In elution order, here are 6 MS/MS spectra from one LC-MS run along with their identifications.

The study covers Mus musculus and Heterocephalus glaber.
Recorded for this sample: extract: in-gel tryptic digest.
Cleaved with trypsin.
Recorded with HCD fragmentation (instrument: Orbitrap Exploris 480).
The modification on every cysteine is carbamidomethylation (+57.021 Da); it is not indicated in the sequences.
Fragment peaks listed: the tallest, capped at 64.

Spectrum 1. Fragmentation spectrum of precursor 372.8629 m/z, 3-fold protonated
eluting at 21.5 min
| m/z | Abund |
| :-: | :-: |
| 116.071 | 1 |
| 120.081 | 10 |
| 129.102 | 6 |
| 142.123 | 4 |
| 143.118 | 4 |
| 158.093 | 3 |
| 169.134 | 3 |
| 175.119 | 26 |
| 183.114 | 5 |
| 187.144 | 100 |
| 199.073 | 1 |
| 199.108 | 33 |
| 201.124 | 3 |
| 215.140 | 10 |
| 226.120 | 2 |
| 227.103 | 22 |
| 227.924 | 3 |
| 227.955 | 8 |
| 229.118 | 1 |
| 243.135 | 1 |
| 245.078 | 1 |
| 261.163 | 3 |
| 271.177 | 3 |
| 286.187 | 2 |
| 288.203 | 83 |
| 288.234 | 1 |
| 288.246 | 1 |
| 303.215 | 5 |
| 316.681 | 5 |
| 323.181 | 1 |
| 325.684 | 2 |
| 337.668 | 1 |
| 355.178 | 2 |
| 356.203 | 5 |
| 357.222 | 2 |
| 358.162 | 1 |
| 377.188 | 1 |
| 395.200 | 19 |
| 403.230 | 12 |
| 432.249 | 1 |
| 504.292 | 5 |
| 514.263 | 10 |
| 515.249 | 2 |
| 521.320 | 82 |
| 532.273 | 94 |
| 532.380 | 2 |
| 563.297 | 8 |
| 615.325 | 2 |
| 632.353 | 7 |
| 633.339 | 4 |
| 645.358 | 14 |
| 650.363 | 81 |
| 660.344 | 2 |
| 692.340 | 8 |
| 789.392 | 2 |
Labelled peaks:
m/z 175.119: y_1 +R
m/z 303.215: y_2 +K
m/z 563.297: y_4 +ME
m/z 692.340: y_5 +E
m/z 789.392: y_6 +P
m/z 395.200: y_6++
m/z 229.118: b_2 +EV
m/z 158.093: y_1-NH3
m/z 286.187: y_2-NH3
m/z 337.668: y_5-H2O++
m/z 201.124: a_2
Peptide call: EVVPEMEKR - good, 90%
Precursor mass error: +2.1 ppm
Matched intensity: 11%

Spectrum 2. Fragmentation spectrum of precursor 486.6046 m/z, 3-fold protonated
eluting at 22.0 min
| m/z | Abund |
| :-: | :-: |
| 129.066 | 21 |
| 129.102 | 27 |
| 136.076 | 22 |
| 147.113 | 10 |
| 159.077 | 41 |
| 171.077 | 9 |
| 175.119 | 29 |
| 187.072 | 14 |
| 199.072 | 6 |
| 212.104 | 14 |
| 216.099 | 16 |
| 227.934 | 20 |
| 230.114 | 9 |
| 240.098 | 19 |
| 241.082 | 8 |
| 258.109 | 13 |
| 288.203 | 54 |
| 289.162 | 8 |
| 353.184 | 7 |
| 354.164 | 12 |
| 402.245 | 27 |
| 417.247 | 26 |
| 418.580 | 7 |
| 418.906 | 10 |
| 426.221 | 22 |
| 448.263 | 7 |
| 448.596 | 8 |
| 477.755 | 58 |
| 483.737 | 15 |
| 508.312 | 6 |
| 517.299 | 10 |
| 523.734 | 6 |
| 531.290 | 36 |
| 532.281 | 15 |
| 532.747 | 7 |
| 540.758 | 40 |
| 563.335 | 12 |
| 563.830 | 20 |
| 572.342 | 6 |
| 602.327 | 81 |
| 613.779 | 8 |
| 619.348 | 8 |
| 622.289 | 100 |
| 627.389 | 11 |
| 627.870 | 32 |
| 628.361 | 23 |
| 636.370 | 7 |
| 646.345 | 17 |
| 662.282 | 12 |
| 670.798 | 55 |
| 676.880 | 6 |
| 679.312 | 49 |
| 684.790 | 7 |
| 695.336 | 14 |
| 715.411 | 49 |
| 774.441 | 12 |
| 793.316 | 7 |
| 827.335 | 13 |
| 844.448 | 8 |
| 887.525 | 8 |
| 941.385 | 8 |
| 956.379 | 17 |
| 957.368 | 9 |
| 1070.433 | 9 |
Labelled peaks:
m/z 147.113: y_1 +K
m/z 517.299: y_4 +LQE
m/z 646.345: y_5 +E
m/z 774.441: y_6 +K
m/z 887.525: y_7 +L
m/z 508.312: y_8++ +K
m/z 572.342: y_9++ +Q
m/z 636.370: y_10++ +Q
m/z 448.263: y_11+++ +A
m/z 187.072: b_2 +DA
m/z 129.102: y_1-H2O
m/z 563.335: y_9-H2O++
m/z 563.830: y_9-NH3++
m/z 159.077: a_2
m/z 448.596: y_11+++ isotope
Peptide call: DAQQKLKELQEK - good, 90%
Precursor mass error: +2.3 ppm
Matched intensity: 16%
Another precursor seems to contribute: QEIAEINR, charge 2, m/z 486.76; its peaks: y_1 175.119, b_2 258.109, y_2 289.162, y_3 402.245, y_4 531.290, y_5 602.327, y_6 715.411

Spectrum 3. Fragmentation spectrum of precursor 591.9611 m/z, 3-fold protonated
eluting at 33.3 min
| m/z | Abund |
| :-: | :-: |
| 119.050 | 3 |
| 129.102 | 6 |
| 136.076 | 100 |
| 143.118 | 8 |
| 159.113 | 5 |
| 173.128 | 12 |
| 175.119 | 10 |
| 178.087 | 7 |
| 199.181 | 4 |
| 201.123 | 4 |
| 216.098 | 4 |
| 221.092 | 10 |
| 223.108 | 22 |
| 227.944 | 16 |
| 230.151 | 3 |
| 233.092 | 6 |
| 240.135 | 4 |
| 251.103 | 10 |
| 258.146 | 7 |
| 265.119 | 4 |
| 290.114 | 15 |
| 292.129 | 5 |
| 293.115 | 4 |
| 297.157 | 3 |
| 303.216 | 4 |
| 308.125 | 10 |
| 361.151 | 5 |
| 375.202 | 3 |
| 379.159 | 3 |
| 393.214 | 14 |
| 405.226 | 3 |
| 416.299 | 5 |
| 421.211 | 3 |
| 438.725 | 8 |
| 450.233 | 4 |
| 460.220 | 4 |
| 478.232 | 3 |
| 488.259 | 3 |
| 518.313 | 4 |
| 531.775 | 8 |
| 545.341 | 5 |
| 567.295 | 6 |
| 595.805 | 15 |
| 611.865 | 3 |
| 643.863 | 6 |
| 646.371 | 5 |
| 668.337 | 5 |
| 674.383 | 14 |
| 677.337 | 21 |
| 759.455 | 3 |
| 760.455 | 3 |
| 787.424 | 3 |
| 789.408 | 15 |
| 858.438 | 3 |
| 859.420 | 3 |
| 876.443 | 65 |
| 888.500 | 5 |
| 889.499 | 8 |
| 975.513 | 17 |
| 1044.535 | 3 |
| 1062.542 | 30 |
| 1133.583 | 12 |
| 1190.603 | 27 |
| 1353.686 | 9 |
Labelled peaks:
m/z 175.119: y_1 +R
m/z 303.216: y_2 +K
m/z 416.299: y_3 +L
m/z 545.341: y_4 +E
m/z 674.383: y_5 +E
m/z 789.408: y_6 +D
m/z 876.443: y_7 +S
m/z 438.725: y_7++
m/z 975.513: y_8 +V
m/z 488.259: y_8++
m/z 1062.542: y_9 +S
m/z 531.775: y_9++
m/z 1133.583: y_10 +A
m/z 567.295: y_10++
m/z 1190.603: y_11 +G
m/z 595.805: y_11++
m/z 677.337: y_12++ +Y
m/z 251.103: b_2 +YS
m/z 308.125: b_3 +G
m/z 421.211: b_4 +I
m/z 858.438: y_7-H2O
m/z 859.420: y_7-NH3
m/z 1044.535: y_9-H2O
m/z 668.337: y_12-H2O++
m/z 233.092: b_2-H2O
m/z 290.114: b_3-H2O
m/z 223.108: a_2
m/z 393.214: a_4
m/z 216.098: int GAS
m/z 221.092: int YG
m/z 240.135: int SGI-H2O
m/z 258.146: int SGI
m/z 292.129: int YGA
m/z 379.159: int YGAS
m/z 136.076: Imm-Y
Peptide call: YSGIYGASVSDEELKR - firm, 99%
Precursor mass error: +1.9 ppm
Matched intensity: 77%

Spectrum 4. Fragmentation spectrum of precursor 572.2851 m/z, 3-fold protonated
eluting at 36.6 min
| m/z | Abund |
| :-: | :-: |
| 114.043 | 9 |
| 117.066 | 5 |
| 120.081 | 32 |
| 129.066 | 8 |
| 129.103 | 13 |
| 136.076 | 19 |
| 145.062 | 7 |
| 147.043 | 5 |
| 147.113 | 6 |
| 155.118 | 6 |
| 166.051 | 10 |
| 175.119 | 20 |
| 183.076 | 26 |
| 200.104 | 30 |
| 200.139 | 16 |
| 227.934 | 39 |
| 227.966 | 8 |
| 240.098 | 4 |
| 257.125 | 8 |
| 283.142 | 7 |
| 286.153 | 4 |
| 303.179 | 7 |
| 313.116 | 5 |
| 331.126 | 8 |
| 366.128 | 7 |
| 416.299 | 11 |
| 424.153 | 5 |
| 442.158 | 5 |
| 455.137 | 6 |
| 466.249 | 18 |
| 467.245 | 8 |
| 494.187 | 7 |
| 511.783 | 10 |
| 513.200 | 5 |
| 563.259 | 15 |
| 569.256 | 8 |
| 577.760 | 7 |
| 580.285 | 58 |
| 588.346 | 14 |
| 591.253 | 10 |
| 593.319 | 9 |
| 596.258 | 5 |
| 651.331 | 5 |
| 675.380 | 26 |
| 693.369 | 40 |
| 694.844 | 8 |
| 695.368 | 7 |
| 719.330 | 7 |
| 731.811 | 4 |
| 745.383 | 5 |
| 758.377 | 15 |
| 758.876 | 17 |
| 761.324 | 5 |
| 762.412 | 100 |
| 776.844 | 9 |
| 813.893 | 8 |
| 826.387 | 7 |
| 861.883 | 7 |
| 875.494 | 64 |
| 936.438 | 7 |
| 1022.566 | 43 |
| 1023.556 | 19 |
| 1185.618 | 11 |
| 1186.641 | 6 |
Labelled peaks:
m/z 175.119: y_1 +R
m/z 416.299: y_3 +KI
m/z 588.346: y_5 +GD
m/z 675.380: y_6 +S
m/z 762.412: y_7 +S
m/z 875.494: y_8 +L
m/z 1022.566: y_9 +F
m/z 511.783: y_9++
m/z 1185.618: y_10 +Y
m/z 593.319: y_10++
m/z 758.377: y_14++
m/z 200.104: b_2 +AQ
m/z 257.125: b_3 +G
m/z 200.139: y_3-NH3++
m/z 745.383: y_7-NH3
m/z 813.893: y_15-NH3++
m/z 183.076: b_2-NH3
m/z 240.098: b_3-NH3
m/z 513.200: b_6-NH3
m/z 117.066: int SG-CO
m/z 129.066: int GA
m/z 145.062: int SG
m/z 331.126: int GASD
m/z 366.128: int SDY
m/z 120.081: Imm-F
m/z 136.076: Imm-Y
m/z 758.876: y_14++ isotope
Peptide call: AQGASDYFLSSGDKIR - firm, 99%
Precursor mass error: +0.7 ppm
Matched intensity: 57%

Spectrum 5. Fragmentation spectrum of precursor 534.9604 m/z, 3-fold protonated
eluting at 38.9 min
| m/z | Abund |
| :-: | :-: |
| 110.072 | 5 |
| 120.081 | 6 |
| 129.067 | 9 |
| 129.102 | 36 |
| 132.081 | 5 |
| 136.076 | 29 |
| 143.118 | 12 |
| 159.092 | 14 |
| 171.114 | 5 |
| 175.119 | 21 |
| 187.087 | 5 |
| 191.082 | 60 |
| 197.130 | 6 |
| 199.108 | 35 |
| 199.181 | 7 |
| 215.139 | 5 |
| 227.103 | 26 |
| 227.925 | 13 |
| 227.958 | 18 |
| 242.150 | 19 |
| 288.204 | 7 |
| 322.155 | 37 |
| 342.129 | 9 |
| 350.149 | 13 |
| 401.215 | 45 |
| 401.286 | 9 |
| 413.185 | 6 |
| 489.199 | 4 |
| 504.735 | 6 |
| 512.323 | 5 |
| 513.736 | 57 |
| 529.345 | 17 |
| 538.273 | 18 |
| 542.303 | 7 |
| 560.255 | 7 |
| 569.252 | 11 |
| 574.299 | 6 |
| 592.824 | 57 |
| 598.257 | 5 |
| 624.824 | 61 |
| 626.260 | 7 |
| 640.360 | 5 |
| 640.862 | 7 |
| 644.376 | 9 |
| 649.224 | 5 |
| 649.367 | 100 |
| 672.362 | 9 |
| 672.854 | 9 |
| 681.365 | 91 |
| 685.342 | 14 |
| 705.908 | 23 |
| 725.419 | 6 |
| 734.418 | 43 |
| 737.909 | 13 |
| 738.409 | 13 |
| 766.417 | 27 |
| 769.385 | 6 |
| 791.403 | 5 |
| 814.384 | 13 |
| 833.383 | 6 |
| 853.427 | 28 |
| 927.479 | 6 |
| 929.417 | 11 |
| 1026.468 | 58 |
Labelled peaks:
m/z 175.119: y_1 +R
m/z 288.204: y_2 +L
m/z 401.286: y_3 +I
m/z 529.345: y_4 +Q
m/z 644.376: y_5 +D
m/z 791.403: y_6 +M[+15.9949]
m/z 574.299: y_9++ +RAE
m/z 624.824: y_10++ +T
m/z 681.365: y_11++ +L
m/z 737.909: y_12++ +L
m/z 766.417: y_13++ +G
m/z 129.067: b_2 +AG
m/z 242.150: b_3 +L
m/z 512.323: y_4-NH3
m/z 542.303: y_9-CH4SO++
m/z 592.824: y_10-CH4SO++
m/z 649.367: y_11-CH4SO++
m/z 672.362: y_11-H2O++
m/z 672.854: y_11-NH3++
m/z 705.908: y_12-CH4SO++
m/z 734.418: y_13-CH4SO++
m/z 738.409: y_12++ isotope
Peptide call: AGLLTRAEM[+15.9949]DQILR - firm, 99%
Precursor mass error: +2.1 ppm
Matched intensity: 45%

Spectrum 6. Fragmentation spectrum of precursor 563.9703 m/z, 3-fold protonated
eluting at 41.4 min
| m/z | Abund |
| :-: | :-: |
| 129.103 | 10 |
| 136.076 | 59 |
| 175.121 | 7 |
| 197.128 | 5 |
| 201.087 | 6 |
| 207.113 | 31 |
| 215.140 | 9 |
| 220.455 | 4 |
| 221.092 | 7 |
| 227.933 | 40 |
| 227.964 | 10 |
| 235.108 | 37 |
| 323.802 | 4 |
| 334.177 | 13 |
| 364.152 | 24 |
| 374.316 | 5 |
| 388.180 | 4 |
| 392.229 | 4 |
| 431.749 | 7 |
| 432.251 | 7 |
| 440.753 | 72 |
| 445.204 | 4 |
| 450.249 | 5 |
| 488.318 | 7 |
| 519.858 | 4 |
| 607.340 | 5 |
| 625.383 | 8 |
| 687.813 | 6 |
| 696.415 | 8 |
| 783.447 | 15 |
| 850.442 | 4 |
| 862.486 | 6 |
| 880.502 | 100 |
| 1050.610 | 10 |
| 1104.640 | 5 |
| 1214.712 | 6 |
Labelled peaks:
m/z 175.121: y_1 +R
m/z 488.318: y_4 +TVL
m/z 625.383: y_5 +H
m/z 696.415: y_6 +A
m/z 783.447: y_7 +S
m/z 392.229: y_7++
m/z 880.502: y_8 +P
m/z 440.753: y_8++
m/z 1050.610: y_10 +GI
m/z 607.340: y_11++ +Y
m/z 235.108: b_2 +YA
m/z 364.152: b_3 +E
m/z 862.486: y_8-H2O
m/z 431.749: y_8-H2O++
m/z 207.113: a_2
m/z 201.087: int AE
m/z 221.092: int YG
m/z 334.177: int IYG
m/z 136.076: Imm-Y
m/z 432.251: y_8-H2O++ isotope
Peptide call: YAEIYGIPSAHTVLR - firm, 99%
Precursor mass error: +0.3 ppm
Matched intensity: 77%